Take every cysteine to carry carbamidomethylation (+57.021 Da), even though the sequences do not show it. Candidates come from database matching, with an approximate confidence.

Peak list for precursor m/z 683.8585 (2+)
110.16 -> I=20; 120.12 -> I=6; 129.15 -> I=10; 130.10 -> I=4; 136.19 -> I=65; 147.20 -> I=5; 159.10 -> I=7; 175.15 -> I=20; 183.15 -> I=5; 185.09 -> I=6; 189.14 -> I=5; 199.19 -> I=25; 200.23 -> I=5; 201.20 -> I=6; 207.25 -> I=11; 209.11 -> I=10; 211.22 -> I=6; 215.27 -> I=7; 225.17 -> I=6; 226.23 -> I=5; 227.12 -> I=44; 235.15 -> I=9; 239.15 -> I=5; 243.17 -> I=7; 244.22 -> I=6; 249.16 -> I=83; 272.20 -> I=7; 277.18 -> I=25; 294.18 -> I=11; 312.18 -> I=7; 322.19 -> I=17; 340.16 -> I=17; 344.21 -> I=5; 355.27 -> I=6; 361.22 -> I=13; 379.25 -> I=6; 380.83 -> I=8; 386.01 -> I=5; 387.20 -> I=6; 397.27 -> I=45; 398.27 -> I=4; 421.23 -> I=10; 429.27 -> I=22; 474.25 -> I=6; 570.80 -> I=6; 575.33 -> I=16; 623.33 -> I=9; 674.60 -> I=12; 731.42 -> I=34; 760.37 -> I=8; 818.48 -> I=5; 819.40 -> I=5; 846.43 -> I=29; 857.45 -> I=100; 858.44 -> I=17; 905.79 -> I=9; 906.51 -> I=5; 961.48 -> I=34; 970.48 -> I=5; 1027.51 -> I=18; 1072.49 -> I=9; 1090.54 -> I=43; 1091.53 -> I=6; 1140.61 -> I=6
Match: [Delta:H(2)C(2)]-EALGLPHSDVFR 65%
Peak identities:
110.16 → imm(H)
120.12 → imm(F)
175.15 → y_1
199.19 → a_2
209.11 → b_2-H2O
227.12 → b_2
312.18 → a_3
322.19 → y_2 or b_3-H2O
340.16 → b_3
379.25 → b_4-H2O
380.83 → y_6(2+)
397.27 → b_4
398.27 → b_4+i
421.23 → y_3
429.27 → y_7(2+)
570.80 → y_10(2+)
623.33 → y_5
760.37 → y_6
857.45 → y_7
858.44 → y_7+i
970.48 → y_8
1027.51 → y_9
1140.61 → y_10

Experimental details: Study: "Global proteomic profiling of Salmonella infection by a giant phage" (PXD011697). Source organism: Salmonella phage SPN3US. Sample details: material: cells; medium: M9CA medium with glucose. Digested with trypsin. Analysis was carried out on Orbitrap Fusion Lumos. Fragment masses are of low resolution, good to about 0.5 m/z.